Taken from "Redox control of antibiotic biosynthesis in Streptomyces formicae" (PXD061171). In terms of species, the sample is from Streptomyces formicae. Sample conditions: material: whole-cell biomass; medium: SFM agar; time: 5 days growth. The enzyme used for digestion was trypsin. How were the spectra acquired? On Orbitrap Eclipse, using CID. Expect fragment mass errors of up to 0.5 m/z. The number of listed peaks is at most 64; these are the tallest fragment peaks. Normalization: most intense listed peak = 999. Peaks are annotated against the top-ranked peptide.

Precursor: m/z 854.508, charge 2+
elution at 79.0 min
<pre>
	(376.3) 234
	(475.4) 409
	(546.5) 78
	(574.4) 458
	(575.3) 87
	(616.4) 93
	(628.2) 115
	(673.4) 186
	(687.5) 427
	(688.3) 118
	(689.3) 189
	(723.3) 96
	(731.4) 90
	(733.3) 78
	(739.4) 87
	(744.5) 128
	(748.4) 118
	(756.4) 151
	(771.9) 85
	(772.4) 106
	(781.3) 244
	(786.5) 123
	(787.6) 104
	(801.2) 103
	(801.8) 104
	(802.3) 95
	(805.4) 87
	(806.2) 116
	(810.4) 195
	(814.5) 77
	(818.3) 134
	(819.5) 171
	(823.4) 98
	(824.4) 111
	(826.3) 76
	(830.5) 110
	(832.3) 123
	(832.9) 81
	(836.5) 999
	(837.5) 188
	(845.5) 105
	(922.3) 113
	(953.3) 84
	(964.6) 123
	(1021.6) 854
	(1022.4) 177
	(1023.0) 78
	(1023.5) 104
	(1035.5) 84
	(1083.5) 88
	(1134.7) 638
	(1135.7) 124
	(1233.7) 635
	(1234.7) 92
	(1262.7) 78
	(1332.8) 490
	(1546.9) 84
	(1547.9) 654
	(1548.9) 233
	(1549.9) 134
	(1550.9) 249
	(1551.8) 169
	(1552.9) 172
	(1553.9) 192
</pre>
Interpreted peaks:
376.3 → b1
475.4 → b2
546.5 → a3
574.4 → b3
575.3 → b3 M+1
616.4 → y6
687.5 → b4 or y7
744.5 → b5
845.5 → precursor-H2O++
964.6 → y10
1021.6 → y11
1022.4 → y11 M+1
1134.7 → y12
1135.7 → y12 M+1
1233.7 → y13
1234.7 → y13 M+1
1262.7 → b11
1332.8 → y14
Top hit: (tmtpro)-AVVIGGGYAGLVTAR
Conf.: 0.99
Mods: a TMTpro tag on the N-terminus | Elemental formula: C71[13C]7H131N19[15N]2O21 | Calculated mass: 1707.0004 Da | Explained intensity: 42% | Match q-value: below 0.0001 | Protein match: FAD-binding domain-containing protein (KY5_0682c, A0A291Q1T5)